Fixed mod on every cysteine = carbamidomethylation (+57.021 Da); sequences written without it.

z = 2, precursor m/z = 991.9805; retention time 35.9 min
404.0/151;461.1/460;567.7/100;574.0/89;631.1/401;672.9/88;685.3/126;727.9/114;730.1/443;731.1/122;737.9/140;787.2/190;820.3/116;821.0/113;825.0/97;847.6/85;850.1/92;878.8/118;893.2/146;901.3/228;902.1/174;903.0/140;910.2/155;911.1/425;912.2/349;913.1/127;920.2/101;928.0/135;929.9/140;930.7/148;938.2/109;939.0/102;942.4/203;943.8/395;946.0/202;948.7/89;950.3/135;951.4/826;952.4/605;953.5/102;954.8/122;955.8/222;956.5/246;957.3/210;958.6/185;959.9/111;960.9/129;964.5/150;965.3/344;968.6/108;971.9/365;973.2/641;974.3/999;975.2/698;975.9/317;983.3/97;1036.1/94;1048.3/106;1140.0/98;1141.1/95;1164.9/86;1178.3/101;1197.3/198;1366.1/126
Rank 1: AVLDEGGGSGPAANGGDAAVAAR (confidence 65%)
Ion assignments: y8 = 730.1, y9 +G = 787.2, y10 +N = 901.3, y14 = 1197.3, y22²⁺ = 956.5, b10-H2O = 825.0, b14-H2O = 1178.3, y8+i = 731.1

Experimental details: The protein sample was treated with trypsin for digestion. Method used for fragmentation: CID. MS2 resolution: low (0.5 m/z tolerance).